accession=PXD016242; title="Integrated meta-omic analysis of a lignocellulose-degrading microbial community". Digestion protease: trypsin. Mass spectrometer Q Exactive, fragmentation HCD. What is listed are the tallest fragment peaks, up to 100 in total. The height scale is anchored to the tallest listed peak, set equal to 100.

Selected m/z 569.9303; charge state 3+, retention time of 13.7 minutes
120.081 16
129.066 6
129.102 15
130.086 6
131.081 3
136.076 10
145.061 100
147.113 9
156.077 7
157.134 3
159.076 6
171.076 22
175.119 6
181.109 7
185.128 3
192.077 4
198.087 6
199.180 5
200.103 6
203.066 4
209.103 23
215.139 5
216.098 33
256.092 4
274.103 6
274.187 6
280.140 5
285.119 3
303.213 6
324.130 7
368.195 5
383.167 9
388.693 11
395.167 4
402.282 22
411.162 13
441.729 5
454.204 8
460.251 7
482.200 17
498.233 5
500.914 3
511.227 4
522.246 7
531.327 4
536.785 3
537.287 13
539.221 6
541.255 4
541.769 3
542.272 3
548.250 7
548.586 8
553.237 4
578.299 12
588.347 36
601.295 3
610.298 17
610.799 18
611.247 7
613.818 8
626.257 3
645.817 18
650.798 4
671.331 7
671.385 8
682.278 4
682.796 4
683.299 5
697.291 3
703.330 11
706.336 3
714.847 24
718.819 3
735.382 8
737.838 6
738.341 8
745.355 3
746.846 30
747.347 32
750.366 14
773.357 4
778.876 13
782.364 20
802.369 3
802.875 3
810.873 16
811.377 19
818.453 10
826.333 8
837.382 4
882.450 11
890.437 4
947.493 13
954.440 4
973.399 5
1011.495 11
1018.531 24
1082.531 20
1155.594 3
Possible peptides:
#1 SGASDAHAEFM(ox)GEVRK - almost certain
Calculated monoisotopic mass: 1706.7682 Da
Mass error: +0.5 ppm
Matched intensity: 77%
Cleavages seen: 15 of 15
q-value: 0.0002
From protein: M18 family aminopeptidase (Cthe_0726, A3DDD2)
Protein's organism: Acetivibrio thermocellus
Peaks accounted for: b2 at 145.061 | y5 at 588.347 | b3 at 216.098 | y13++ iso1 at 747.347 | y13++ at 746.846 | y13-CH4SO++ at 714.847 | y9-CH4SO at 1018.531 | int(AH) at 209.103 | y3 at 402.282 | y9 at 1082.531 | y14++ at 782.364 | y15++ iso1 at 811.377 | y10++ iso1 at 610.799 | y11++ at 645.817 | y10++ at 610.298 | y15++ at 810.873 | immonium F at 120.081 | y1-H2O at 129.102 | y14-CH4SO++ at 750.366 | y8-CH4SO at 947.493 | y15-CH4SO++ at 778.876 | int(SDAH) at 411.162 | y10-CH4SO++ at 578.299 | y12++ at 703.330 | y8 at 1011.495 | y7 at 882.450 | y7-CH4SO at 818.453 | y1 at 147.113 | y6 at 735.382 | b9 at 826.333 | y11-CH4SO++ at 613.818 | y6-CH4SO at 671.385 | y13-H2O++ iso1 at 738.341 | y12-CH4SO++ at 671.331 | int(DAH) at 324.130 | int(AH-CO) at 181.109 | y13-H2O++ at 737.838 | b3-H2O at 198.087 | y1-NH3 at 130.086 | int(AS) at 159.076 | y2 at 303.213 | int(GA) at 129.066 | int(ASD) at 274.103 | y7++ at 441.729 | y13+++ at 498.233 | y6++ at 368.195 | int(AHA) at 280.140 | b10 at 973.399 | int(ASD-H2O) at 256.092 | y4 at 531.327 | int(DAHA) at 395.167 | y14-H2O++ at 773.357 | int(SD) at 203.066 | y9++ iso1 at 542.272 | b4-H2O at 285.119 | y9++ at 541.769 | b7 at 626.257 | y15-NH3++ iso1 at 802.875 | int(AS-CO) at 131.081 | y10-H2O++ at 601.295 | y10-CH4SO at 1155.594 | y15-NH3++ at 802.369 | b8 at 697.291